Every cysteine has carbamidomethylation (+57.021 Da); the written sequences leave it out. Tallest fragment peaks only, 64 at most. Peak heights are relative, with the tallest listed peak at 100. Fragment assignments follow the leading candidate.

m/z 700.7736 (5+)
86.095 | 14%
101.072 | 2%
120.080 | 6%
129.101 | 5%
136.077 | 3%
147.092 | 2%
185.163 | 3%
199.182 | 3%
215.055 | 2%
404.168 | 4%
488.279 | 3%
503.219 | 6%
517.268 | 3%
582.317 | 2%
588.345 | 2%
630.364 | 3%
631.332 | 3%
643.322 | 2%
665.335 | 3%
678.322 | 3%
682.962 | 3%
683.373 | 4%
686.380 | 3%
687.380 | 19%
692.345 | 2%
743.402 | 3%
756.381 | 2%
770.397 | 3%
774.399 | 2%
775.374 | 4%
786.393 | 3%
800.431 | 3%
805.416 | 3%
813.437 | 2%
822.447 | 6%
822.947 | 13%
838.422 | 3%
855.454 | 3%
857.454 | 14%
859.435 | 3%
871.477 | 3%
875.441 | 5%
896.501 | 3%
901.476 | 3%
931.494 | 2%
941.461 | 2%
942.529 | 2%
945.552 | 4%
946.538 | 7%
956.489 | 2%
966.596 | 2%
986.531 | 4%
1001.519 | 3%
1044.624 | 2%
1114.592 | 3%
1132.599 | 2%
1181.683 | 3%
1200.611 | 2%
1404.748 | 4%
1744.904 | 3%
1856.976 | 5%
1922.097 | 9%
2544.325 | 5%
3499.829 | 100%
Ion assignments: precursor (3499.829), imm L/I (86.095), imm F (120.080), b4 (503.219), y14²⁺ (822.447), b18 (1856.976), y23 (2544.325), b3 (404.168), y8 (945.552), y10 (1181.683), b7 (786.393), imm Y (136.077), y9 (1044.624), y16²⁺ (931.494), b9 (956.489), y14-H2O²⁺ (813.437), y5 (588.345), imm Q (101.072)
Suggested sequence: M[Oxidation]QQVPSVAVPAKGDLTFAPMAYHVMLLGLKDR 90%
Formula: C157H255N41O43S3 | Mass error: +3.6 ppm | Matched intensity: 49% | Bonds covered: 10 of 31 | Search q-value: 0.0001 | Observed mass: 3498.832 Da | Residues whose order the peaks leave open: M1-Q3, P5-V7, A8-V9, P10-T16, F17-A18, P19-Y22, M25-L27, G28-R32

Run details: The sample material stems from Pseudomonas fluorescens. Sample details: material: cells; medium: BHI broth; time: 24 h growth; extract: whole-cell lysate, tryptic digest. For digestion, trypsin was used. Mass spectrometer: TripleTOF 6600.